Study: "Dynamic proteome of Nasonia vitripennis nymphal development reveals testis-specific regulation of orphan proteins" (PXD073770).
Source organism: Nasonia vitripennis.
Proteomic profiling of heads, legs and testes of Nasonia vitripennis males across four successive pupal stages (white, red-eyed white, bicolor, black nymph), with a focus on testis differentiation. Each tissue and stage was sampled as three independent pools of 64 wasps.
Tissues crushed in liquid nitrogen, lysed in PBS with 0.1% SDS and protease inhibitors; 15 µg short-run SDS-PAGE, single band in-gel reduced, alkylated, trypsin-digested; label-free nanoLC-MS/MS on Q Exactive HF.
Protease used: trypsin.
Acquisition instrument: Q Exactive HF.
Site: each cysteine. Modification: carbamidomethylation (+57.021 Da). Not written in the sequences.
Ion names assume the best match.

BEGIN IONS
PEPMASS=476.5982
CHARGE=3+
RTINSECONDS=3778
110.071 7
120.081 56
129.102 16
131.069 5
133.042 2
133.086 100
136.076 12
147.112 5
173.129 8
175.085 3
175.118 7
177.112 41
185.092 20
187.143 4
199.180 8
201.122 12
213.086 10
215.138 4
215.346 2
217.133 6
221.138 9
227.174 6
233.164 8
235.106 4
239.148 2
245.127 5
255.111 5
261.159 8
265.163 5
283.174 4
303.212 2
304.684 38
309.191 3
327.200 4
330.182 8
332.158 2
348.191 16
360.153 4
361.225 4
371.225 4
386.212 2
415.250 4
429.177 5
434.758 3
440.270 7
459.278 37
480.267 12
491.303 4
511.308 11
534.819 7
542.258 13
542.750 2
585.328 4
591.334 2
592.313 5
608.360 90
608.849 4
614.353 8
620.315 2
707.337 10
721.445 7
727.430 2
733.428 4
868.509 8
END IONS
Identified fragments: y5 608.360; F immonium 120.081; y5^2+ 304.684; a2 185.092; internal FSL 348.191; y1-H2O 129.102; b5-H2O 542.258; internal SL 201.122; y4 511.308; b2 213.086; b6 707.337; internal SL-CO 173.129; y7 868.509; internal LF-CO 233.164; internal FSL-H2O 330.182; internal LF 261.159; y3 440.270; y9^2+ 534.819; y6 721.445; H immonium 110.071; internal PF-CO 217.133; y1 147.112; internal PFSLF 592.313; internal PF 245.127; b4-H2O 429.177; internal FS 235.106; b3 360.153; y6^2+ 361.225; y8^2+ 491.303; y7^2+ 434.758; a3 332.158; y2 303.212; y5-NH3 591.334
Candidate: DPFSLFIPAHRK (0.99)
Modifications: none; Formula: C68H102N18O16; Error: +0.5 ppm; Cleavages seen: 10 of 11; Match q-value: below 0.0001; Protein match: Tyrosinase copper-binding domain-containing protein (100116823, A0A7M6UVN2); Location: 77-88; Taxon: Nasonia vitripennis; Measured neutral mass: 1426.773 Da; Residues whose order the peaks leave open: D1-P2